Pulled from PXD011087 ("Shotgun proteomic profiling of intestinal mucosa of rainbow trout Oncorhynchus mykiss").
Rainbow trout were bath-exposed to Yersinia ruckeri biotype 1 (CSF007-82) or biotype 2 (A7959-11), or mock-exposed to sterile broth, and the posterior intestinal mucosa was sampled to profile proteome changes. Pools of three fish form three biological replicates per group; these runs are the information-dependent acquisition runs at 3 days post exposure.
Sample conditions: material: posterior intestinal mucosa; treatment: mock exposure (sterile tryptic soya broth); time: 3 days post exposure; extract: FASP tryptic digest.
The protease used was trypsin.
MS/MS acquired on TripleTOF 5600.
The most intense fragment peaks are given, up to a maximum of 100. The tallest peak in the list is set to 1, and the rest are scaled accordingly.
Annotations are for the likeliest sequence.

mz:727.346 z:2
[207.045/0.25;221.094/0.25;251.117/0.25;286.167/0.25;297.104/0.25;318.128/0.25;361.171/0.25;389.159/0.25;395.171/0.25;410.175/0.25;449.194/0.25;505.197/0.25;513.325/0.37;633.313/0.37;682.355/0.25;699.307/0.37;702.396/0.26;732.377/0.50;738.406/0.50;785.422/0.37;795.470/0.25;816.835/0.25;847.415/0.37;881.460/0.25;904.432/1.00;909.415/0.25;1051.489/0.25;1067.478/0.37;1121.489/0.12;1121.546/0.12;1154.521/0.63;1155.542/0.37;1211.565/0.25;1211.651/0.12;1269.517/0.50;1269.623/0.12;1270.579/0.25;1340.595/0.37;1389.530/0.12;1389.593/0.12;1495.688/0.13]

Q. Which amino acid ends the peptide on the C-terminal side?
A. That is arginine (R).

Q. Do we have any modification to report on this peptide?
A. Yes, it is modified: carbamidomethylation on C12.

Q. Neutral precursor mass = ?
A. It comes to 1452.677 Da, via (m/z − 1.00728) × 2.

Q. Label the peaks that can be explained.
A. y5 = 633.313; y6 +V = 732.377; y7 +D = 847.415; y8 +G = 904.432; y9 +Y = 1067.478; y10 +S = 1154.521; y12 +AD = 1340.595; y2-NH3 = 318.128

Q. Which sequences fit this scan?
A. IADSYGDVQGLC[Carbamidomethyl]R
Certainty: 90%
Lower-ranked matches: nothing close

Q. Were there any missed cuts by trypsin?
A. There are none.

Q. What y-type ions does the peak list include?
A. y5, y6, y7, y8, y9, y10 and y12.

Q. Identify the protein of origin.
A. Calcium-transporting ATPase (A0A8C7TZS9), residues 45 to 57; it is shared, with other genes numbering 5.